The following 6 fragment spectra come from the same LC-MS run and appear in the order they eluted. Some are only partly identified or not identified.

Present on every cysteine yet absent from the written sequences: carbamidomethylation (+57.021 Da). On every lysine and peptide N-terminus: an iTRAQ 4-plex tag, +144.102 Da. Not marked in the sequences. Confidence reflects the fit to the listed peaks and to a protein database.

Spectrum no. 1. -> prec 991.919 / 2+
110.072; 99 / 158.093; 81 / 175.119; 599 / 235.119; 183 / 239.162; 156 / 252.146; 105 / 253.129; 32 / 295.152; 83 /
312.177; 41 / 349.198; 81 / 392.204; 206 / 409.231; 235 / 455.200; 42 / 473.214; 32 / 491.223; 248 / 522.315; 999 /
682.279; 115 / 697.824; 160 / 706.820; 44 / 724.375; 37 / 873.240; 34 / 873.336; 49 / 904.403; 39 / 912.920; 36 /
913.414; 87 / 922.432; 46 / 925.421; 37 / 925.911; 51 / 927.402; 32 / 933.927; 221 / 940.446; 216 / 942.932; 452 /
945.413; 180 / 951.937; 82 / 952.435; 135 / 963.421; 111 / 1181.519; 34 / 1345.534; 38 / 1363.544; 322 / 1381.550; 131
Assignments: {"y1 +R": 175.119, "y2 +H": 312.177, "y3 +P": 409.231, "y4 +L": 522.315, "y6 +SD": 724.375, "b4": 491.223, "b9": 963.421, "y1-NH3": 158.093, "y2-NH3": 295.152, "y3-NH3": 392.204, "y8-H3PO4": 922.432, "y11-H3PO4": 1181.519, "y13-H3PO4++": 697.824, "b4-H2O": 473.214, "b9-H2O": 945.413, "b13-H3PO4": 1363.544, "b13-H3PO4++": 682.279, "prec-H3PO4++": 942.932, "internal-PH": 235.119, "H immonium": 110.072}
Putative peptide: GSSDGRGSDS(ph)ESDLPHR [50%]; or GSSDGRGS(ph)DSESDLPHR [45%]
Too few site-determining ions to place the modification firmly.

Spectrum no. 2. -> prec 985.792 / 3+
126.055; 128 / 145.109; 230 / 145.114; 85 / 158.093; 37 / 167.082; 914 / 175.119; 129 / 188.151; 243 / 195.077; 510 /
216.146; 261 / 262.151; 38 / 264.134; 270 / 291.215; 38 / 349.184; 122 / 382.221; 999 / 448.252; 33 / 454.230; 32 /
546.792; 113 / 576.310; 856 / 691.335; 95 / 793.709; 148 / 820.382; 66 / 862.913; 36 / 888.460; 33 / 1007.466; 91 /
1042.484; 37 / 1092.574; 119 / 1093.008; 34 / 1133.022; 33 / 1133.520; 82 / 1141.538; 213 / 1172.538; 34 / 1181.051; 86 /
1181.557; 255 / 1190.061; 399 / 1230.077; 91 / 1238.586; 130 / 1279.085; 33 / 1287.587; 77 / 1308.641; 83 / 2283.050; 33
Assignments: {"y1 +R": 175.119, "y2 +S": 262.151, "y3 +S": 349.184, "y4 +V": 448.252, "y6 +GA": 576.310, "y7 +D": 691.335, "y8 +E": 820.382, "y9 +K": 1092.574, "y9++": 546.792, "y11 +SE": 1308.641, "y15++": 862.913, "y19++": 1042.484, "y20++ +T": 1093.008, "y21++ +P": 1141.538, "y22++ +P": 1190.061, "y23++ +P": 1238.586, "b1 +A": 216.146, "b19++": 1133.022, "y1-NH3": 158.093, "y22-H2O++": 1181.051, "y22-NH3++": 1181.557, "y23-NH3++": 1230.077, "b3-H3PO4": 382.221, "a1": 188.151, "internal-PPTAS": 454.230, "tag ion": 145.109, "b19++ M+1": 1133.520}
Putative peptide: APS(ph)PPPTASNSSNSQSEKEDGAVSSR [99%]
Explained intensity: 67%
Cleavages seen: 16 of 25
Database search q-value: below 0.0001
Order not shown by the fragments: P2-S3, A8-S11, S12-Q15, S16-E17, G21-A22

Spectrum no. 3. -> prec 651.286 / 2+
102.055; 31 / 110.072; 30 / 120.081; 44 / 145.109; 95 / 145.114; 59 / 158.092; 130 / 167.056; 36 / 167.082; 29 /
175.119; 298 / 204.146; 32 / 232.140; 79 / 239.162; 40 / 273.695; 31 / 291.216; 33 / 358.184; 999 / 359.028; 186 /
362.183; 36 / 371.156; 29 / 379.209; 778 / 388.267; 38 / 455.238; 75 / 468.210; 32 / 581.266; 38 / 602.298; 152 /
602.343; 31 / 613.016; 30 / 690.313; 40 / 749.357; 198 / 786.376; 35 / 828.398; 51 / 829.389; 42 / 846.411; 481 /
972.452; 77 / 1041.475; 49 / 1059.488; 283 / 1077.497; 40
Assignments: {"y1 +R": 175.119, "y3 +GF": 379.209, "y5 +SD": 581.266, "y7 +PA": 749.357, "y8 +P": 846.411, "b1 +S": 232.140, "y1-NH3": 158.092, "y3-NH3": 362.183, "y8-H2O": 828.398, "y8-NH3": 829.389, "y10-H3PO4": 972.452, "b3-H3PO4": 358.184, "b4-H3PO4": 455.238, "a1": 204.146, "prec-H3PO4++": 602.298, "internal-PASD": 371.156, "internal-PPASD": 468.210, "F immonium": 120.081, "tag ion": 145.109}
Putative peptide: SGS(ph)PPASDGFR [99%]
Explained intensity: 78%
Cleavages seen: 6 of 10
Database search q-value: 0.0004
Order not shown by the fragments: G2-S3, P5-A6, S7-D8, G9-F10

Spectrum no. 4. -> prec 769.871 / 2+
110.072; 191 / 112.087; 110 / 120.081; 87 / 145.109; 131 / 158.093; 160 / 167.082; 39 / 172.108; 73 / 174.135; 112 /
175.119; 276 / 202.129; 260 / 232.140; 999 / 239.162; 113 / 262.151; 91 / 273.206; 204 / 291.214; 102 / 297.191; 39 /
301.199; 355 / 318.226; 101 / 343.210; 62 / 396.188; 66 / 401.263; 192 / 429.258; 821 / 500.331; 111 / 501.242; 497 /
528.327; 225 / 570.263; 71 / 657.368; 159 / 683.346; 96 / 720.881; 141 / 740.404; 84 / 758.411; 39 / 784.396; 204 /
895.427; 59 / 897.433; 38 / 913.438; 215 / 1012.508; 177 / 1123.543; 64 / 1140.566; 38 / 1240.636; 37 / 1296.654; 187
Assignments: {"y1 +R": 175.119, "y2 +G": 232.140, "y5 +PGD": 501.242, "b1 +G": 202.129, "b2 +V": 301.199, "b3 +Q": 429.258, "b4 +V": 528.327, "b5 +E": 657.368, "b6 +T": 758.411, "y1-NH3": 158.093, "y6-H3PO4": 570.263, "y7-H3PO4": 683.346, "y8-H3PO4": 784.396, "y9-H3PO4": 913.438, "y10-H3PO4": 1012.508, "y11-H3PO4": 1140.566, "b6-H2O": 740.404, "a1": 174.135, "a2": 273.206, "a3": 401.263, "a4": 500.331, "prec-H3PO4++": 720.881, "R-NH3 immonium": 112.087, "tag ion": 145.109}
Putative peptide: GVQVETIS(ph)PGDGR [99%]
Explained intensity: 81%
Cleavages seen: 9 of 12
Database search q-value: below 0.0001
Order not shown by the fragments: I7-S8, P9-D11

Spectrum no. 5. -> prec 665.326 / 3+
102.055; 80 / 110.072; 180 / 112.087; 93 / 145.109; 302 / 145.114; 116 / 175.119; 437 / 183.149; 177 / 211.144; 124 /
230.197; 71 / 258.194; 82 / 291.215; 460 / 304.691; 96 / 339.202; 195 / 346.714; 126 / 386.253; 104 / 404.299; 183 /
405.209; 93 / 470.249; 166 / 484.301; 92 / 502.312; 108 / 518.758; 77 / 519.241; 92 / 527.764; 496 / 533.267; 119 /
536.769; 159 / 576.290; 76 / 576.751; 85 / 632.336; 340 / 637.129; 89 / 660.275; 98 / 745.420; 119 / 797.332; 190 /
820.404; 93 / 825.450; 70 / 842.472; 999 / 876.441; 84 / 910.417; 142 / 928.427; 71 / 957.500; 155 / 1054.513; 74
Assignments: {"y1 +R": 175.119, "y3 +TE": 405.209, "y4 +Q": 533.267, "y5 +V": 632.336, "y6 +I": 745.420, "y7 +P": 842.472, "y8 +D": 957.500, "y9++ +D": 536.769, "b1 +L": 258.194, "b4++ +HGR": 304.691, "b7++ +S(ph)FD": 519.241, "b8++ +D": 576.751, "y7-NH3": 825.450, "b5-H3PO4++": 339.202, "b7-H3PO4++": 470.249, "b8-H3PO4": 1054.513, "b8-H3PO4++": 527.764, "b9-H3PO4++": 576.290, "a1": 230.197, "internal-PI-CO": 183.149, "internal-PI": 211.144, "E immonium": 102.055, "H immonium": 110.072, "R-NH3 immonium": 112.087, "tag ion": 145.109}
Putative peptide: LHGRS(ph)FDDPIVQTER [99%]
Explained intensity: 71%
Cleavages seen: 10 of 14
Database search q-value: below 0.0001
Order not shown by the fragments: H2-R4, S5-F6, T13-E14

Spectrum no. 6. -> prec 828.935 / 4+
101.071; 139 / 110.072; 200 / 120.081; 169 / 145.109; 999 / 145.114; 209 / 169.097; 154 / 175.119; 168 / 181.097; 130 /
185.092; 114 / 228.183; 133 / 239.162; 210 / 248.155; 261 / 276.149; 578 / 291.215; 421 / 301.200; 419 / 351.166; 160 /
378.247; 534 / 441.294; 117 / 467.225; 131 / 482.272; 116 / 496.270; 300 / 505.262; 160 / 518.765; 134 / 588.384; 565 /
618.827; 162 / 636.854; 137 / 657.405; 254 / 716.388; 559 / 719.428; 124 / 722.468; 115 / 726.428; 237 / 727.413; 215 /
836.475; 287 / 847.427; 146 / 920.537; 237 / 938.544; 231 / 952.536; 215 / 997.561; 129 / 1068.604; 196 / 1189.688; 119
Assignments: {"y1 +K": 291.215, "y2 +S": 378.247, "y4 +PL": 588.384, "y8++": 518.765, "b1 +M": 276.149, "b6++": 496.270, "b9++ +PAL": 636.854, "y5-H3PO4": 657.405, "y8-H3PO4": 938.544, "a1": 248.155, "internal-KPA": 441.294, "internal-PSMQK": 716.388, "internal-PALAPK": 722.468, "Q immonium": 101.071, "tag ion": 145.109}
Putative peptide: MPSMQKPALAPKPASQT(ph)PPSS(ph)PLSK [65%]; or MPSMQKPALAPKPAS(ph)QTPPSS(ph)PLSK [20%]; or something unlisted [15%]
Too few site-determining ions to place the modification firmly.

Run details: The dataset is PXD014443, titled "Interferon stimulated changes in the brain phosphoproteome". The sample derives from Mus musculus. Sample details: material: primary astrocytes; extract: singly phosphorylated peptides; fraction: 2. enzyme=trypsin. Mass spectrometer used: Q Exactive.